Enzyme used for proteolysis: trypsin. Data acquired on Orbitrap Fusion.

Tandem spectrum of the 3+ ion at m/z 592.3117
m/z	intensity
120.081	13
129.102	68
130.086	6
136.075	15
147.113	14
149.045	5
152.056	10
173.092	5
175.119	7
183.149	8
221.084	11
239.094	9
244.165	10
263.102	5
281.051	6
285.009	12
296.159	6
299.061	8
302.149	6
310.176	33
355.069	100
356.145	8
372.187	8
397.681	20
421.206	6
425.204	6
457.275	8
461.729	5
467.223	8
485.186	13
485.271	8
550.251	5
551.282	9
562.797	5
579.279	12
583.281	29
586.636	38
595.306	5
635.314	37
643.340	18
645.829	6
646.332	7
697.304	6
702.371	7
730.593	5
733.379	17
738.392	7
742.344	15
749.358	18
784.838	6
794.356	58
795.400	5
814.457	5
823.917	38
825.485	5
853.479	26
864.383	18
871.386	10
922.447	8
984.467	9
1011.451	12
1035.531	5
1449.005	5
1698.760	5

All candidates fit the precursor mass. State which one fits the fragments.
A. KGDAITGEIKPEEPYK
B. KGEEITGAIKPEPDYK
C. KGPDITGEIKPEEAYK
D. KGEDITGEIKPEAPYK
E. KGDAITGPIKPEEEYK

It is E, KGDAITGPIKPEEEYK. Matched b and y ions stand at 11 for A, 6 for B, 5 for C, 5 for D and 18 for E.

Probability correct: 0.99
Ion assignments:
* 147.113 = y1
* 310.176 = y2
* 697.304 = y5
* 794.356 = y6
* 397.681 = y6(2+)
* 922.447 = y7
* 461.729 = y7(2+)
* 1035.531 = y8
* 595.306 = y10(2+)
* 645.829 = y11(2+)
* 702.371 = y12(2+)
* 795.400 = y14(2+)
* 823.917 = y15(2+)
* 372.187 = b4
* 485.271 = b5
* 643.340 = b7
* 853.479 = b9
* 733.379 = b14(2+)
* 129.102 = y1-18
* 130.086 = y1-17
* 421.206 = y3-18
* 550.251 = y4-18
* 457.275 = a5
* 825.485 = a9
* 586.636 = parent-17(3+)
* 356.145 = internal PEE
* 485.186 = internal PEEE
* 136.075 = imm(Y)
* 646.332 = y11(2+) M+1